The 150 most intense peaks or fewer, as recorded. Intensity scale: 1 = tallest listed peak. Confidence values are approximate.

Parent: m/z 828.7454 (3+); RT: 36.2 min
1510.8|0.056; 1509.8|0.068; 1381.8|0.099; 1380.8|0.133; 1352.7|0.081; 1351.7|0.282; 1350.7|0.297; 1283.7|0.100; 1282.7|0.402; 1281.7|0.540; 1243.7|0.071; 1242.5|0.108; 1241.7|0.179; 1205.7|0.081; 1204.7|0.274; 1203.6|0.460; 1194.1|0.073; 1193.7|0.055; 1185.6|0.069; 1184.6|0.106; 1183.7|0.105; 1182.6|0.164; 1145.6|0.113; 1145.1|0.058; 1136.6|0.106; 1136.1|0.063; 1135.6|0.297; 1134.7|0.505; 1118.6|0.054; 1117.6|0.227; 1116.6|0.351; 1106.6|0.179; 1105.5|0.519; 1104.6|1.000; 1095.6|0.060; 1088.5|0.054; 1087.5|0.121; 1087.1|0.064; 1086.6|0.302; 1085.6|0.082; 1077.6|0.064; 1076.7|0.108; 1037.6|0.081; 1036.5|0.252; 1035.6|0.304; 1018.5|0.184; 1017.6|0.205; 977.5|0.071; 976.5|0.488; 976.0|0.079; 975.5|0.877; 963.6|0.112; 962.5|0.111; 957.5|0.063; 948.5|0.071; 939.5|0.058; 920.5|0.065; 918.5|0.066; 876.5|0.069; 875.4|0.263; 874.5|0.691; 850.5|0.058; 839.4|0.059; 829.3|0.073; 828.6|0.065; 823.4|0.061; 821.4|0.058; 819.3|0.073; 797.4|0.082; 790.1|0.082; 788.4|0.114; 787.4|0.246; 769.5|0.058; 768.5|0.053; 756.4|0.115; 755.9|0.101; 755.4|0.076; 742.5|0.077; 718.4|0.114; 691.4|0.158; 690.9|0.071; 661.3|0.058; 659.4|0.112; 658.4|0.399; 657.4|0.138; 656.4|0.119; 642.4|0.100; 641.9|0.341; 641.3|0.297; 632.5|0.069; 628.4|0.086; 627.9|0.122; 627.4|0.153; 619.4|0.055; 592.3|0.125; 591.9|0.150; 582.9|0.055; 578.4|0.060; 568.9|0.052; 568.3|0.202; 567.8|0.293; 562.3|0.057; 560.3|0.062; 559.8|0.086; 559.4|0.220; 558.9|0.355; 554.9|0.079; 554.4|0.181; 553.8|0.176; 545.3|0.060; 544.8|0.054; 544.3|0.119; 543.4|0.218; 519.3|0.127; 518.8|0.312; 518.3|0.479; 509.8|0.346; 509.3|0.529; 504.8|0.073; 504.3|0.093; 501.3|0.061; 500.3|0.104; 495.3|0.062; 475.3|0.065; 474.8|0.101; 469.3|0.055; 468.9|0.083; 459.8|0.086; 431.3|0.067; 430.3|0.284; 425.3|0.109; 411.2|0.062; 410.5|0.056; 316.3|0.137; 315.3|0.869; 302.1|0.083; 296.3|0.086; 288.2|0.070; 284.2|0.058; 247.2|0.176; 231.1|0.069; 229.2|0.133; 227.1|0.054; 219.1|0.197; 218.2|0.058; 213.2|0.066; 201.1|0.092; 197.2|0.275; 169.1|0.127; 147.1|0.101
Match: VPVIDGHTESVFVETSEDIDPAK [almost certain]
Intensity explained: 51% | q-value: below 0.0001 | Protein's organism: Nitrosopumilus maritimus | Neutral mass: 2483.214 Da
Peak identities:
  147.1 y(1)
  169.1 a(2)
  197.2 b(2)
  218.2 y(2)
  296.3 b(3)
  315.3 y(3)
  430.3 y(4)
  431.3 y(4) isotope
  474.8 b(9)++
  518.3 b(10)++
  543.4 y(5)
  558.9 b(11)-H2O++
  567.8 b(11)++
  641.3 b(12)++ or y(6)-NH3
  658.4 y(6)
  659.4 y(6) isotope
  690.9 b(13)++
  718.4 b(7)
  755.4 b(14)++
  787.4 y(7)
  788.4 y(7) isotope
  874.5 y(8)
  875.4 y(8) isotope
  920.5 a(9)
  948.5 b(9)
  957.5 y(9)-H2O
  962.5 b(18)-H2O++
  975.5 y(9)
  1017.6 b(10)-H2O
  1035.6 b(10)
  1036.5 b(10) isotope
  1076.7 b(20)-H2O++
  1085.6 b(20)++
  1104.6 y(10)
  1105.5 y(10) isotope
  1116.6 b(11)-H2O
  1117.6 b(11)-H2O isotope
  1203.6 y(11)
  1204.7 y(11) isotope
  1281.7 b(12)
  1282.7 b(12) isotope
  1350.7 y(12)
  1351.7 y(12) isotope
  1380.8 b(13)
  1381.8 b(13) isotope
  1509.8 b(14)
  1510.8 b(14) isotope

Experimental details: Species of origin: Nitrosopumilus maritimus SCM1. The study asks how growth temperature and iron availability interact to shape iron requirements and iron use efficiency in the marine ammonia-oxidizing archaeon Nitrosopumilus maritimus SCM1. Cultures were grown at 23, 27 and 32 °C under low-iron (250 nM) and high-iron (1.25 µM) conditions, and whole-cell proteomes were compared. The sample: strain: SCM1; material: whole cells; medium: trace metal clean medium with 1 mM ammonia. Protease used: trypsin. The instrument in this experiment was Orbitrap Fusion. MS2 resolution: low (0.5 m/z tolerance).